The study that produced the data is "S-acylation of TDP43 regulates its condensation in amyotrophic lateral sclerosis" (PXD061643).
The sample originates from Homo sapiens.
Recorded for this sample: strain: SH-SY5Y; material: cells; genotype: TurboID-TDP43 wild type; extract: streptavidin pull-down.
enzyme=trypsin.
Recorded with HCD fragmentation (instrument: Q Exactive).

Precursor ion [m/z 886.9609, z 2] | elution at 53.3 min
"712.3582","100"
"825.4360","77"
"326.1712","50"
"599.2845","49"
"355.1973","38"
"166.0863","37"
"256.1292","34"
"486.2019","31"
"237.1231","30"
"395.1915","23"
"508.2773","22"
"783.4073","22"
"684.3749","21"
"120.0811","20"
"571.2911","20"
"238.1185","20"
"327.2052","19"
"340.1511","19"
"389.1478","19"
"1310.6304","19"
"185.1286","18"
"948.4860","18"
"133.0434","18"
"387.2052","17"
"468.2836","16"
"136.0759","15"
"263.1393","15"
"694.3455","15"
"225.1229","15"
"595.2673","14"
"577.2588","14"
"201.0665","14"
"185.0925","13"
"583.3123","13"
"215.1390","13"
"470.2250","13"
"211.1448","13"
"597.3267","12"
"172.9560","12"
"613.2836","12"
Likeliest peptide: ELDPSAVLPLDC(+57.02)LLAF
ID confidence: 0.90
Modifications: carbamidomethylation on C12 | Molecular formula: C81H129N17O25S | Calculated monoisotopic mass: 1771.9066 Da | Mass error: +0.4 ppm | Intensity explained: 76% | Bonds covered: 6 of 15 | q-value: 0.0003 | Measured neutral mass: 1771.907 Da | Specificity: one end was not made by the enzyme | Residues whose order the peaks leave open: E1-A6, P9-C12
What each peak is: 166.09: y1; 237.12: y2; 948.49: y8; 613.28: b6; 712.36: b7; 825.44: b8; 1310.63: b12; 225.12: b2-H2O; 340.15: b3-H2O; 595.27: b6-H2O; 694.35: b7-H2O; 215.14: a2; 185.09: int(PS); 185.13: int(LA); 211.14: int(LP); 238.12: int(PSA-H2O); 256.13: int(PSA); 326.17: int(LDP); 355.20: int(PSAV); 387.21: int(C(+57.02)LL); 389.15: int(LDC(+57.02)); 468.28: int(PSAVL); 486.20: int(PLDC(+57.02)); 599.28: int(PLDC(+57.02)L); 120.08: imm(F); 133.04: imm(C(cam))